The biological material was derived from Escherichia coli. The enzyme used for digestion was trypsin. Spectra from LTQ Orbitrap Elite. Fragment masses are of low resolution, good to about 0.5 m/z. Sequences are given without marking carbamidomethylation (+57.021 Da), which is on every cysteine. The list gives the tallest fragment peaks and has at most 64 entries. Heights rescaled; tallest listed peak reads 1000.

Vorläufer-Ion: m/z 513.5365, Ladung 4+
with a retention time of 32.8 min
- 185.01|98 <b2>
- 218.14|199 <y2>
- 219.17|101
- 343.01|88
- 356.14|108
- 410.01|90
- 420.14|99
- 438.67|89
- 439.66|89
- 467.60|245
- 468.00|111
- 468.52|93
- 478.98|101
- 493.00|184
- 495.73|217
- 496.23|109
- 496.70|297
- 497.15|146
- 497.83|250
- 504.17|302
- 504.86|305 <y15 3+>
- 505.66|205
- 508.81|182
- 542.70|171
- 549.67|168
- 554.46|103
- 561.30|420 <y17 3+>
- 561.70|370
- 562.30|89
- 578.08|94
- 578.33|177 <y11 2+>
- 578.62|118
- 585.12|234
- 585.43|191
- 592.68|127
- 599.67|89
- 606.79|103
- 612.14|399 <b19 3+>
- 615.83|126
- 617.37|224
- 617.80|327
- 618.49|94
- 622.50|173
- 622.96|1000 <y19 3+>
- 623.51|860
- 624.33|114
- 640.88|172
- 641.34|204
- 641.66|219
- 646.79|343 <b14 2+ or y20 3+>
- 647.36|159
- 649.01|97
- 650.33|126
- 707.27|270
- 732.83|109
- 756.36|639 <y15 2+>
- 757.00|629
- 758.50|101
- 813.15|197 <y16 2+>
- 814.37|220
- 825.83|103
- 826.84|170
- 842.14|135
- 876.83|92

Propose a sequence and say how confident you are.
LANAGIVVSAGHSNATLKEAK
Assignment confidence: 99%

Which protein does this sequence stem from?
N-acetylglucosamine-6-phosphate deacetylase (nagA, P0AF19), residues 184 to 204.

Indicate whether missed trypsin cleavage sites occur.
Total missed: 1 (after K18).

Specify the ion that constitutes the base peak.
Peak m/z 622.96 -> y19 3+: the last 19 residues (NAGIVVSAGHSNATLKEAK), charge 3+.

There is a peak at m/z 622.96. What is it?
mz=622.96; ion=y19 3+; description=the last 19 residues (NAGIVVSAGHSNATLKEAK), charge 3+